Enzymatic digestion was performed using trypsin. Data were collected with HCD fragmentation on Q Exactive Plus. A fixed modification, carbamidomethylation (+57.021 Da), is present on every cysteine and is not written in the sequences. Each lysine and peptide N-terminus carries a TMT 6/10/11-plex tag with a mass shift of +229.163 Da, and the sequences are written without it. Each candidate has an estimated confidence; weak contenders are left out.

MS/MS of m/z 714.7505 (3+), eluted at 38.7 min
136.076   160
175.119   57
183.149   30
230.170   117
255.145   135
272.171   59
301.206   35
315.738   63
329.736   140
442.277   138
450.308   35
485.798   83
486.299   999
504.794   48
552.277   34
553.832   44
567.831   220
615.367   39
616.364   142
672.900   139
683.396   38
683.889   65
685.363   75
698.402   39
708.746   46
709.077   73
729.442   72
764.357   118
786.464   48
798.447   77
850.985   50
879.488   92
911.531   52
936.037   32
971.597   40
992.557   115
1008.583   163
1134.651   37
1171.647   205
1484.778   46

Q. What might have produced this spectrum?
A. AKPTDYPLLNEGLPR (prob. 99%)

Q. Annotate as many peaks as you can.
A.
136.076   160 Y immonium
175.119   57 y1+
183.149   30 unassigned
230.170   117 intact tag
255.145   135 y2-NH3+
272.171   59 y2+
301.206   35 b1+
315.738   63 unassigned
329.736   140 b2++
442.277   138 y4+
450.308   35 unassigned
485.798   83 unassigned
486.299   999 b5++
504.794   48 y9++
552.277   34 unassigned
553.832   44 unassigned
567.831   220 b6++
615.367   39 unassigned
616.364   142 b7++
672.900   139 b8++
683.396   38 unassigned
683.889   65 unassigned
685.363   75 y6+
698.402   39 unassigned
708.746   46 precursor-H2O+++
709.077   73 precursor-NH3+++
729.442   72 b9++
764.357   118 unassigned
786.464   48 b10++
798.447   77 y7+
850.985   50 b11++
879.488   92 b12++
911.531   52 y8+
936.037   32 b13++
971.597   40 b5+
992.557   115 unassigned
1008.583   163 y9+
1134.651   37 b6+
1171.647   205 y10+
1484.778   46 y13+

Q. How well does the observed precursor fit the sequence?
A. Error +2.2 ppm vs. calculated m/z 714.7490.

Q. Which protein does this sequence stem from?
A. Molybdopterin oxidoreductase (DQK91_01700, A0A6P1ZL42), residues 4 to 18.

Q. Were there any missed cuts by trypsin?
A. No missed cleavages.

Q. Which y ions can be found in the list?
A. y1, y2, y4, y6, y7, y8, y9, y10 and y13.